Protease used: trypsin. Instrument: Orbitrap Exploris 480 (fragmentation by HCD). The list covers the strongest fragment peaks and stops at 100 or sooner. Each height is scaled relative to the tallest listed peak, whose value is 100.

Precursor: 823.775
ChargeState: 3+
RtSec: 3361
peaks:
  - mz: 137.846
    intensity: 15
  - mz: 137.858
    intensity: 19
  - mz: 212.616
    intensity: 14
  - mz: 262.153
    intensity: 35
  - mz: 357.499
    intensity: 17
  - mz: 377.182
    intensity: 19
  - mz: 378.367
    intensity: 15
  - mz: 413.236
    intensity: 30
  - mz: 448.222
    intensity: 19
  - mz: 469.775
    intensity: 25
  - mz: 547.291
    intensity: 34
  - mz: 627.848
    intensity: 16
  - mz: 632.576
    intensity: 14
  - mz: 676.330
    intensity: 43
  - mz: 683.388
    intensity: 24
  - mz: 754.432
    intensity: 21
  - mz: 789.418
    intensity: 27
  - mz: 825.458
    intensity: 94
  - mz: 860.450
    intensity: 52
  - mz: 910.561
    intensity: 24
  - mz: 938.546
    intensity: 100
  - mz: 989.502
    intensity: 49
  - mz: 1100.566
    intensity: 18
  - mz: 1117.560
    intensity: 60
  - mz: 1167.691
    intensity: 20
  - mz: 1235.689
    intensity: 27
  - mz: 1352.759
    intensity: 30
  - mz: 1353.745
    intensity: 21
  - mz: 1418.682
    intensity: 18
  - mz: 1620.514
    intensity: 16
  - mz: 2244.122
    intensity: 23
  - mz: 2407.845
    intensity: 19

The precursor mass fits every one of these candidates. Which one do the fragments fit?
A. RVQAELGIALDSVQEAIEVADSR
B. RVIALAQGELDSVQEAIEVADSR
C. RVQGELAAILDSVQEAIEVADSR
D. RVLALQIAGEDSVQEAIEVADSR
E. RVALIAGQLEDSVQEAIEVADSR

C, i.e. RVQGELAAILDSVQEAIEVADSR. How many b and y ions match? 14 for A, 13 for B, 17 for C, 11 for D and 11 for E.

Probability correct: 99%
Annotation: b9 938.55, b8 825.46, y10 1117.56, y8 860.45, y9 989.50, y6 676.33, y2 262.15, y5 547.29, b13 1352.76, b8^2+ 413.24, b12-18 1235.69, y7 789.42, b9^2+ 469.78, b6 683.39, b7 754.43, y3 377.18, y4 448.22, y13 1418.68, b4-17^2+ 212.62